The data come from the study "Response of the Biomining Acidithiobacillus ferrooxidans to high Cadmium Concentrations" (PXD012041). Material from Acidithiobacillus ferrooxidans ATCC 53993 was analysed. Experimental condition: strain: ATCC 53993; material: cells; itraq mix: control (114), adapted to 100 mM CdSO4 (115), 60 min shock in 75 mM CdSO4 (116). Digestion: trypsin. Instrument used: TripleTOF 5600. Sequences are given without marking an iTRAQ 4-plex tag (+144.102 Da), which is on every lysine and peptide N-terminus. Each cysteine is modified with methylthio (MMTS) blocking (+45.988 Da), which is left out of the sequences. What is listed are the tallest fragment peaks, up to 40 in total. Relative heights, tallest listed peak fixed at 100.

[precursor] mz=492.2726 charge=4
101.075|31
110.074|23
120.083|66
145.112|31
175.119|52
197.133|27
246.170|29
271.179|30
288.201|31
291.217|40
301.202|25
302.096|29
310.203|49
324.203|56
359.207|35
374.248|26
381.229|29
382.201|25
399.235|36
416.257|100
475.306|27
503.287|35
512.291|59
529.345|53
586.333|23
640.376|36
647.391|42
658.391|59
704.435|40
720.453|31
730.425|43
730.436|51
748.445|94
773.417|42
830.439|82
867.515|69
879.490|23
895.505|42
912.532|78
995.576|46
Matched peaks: 175.119 y1+, 288.201 y2+, 416.257 y3+, 529.345 y4+, 658.391 y5+, 773.417 y6+, 830.439 y7+, 647.391 b3+, 324.203 b3++, 748.445 b4+, 895.505 b5+, 512.291 b6++, 271.179 y2-NH3+, 399.235 y3-NH3+, 640.376 y5-H2O+, 730.436 b4-H2O+, 503.287 b6-H2O++, 720.453 a4+, 867.515 a5+, 302.096 int. GDE, 120.083 imm(F)
Best match: TKETFQLGDEIQIR
Match probability: 99%
Formula: C81[13C]6H144N22[15N]2O27; Matched intensity: 63%; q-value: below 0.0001; From protein: Ribonuclease R (vacB, B7JBZ2); Protein positions: 696-709; Observed mass: 1965.061 Da; Residues whose order the peaks leave open: T1-E3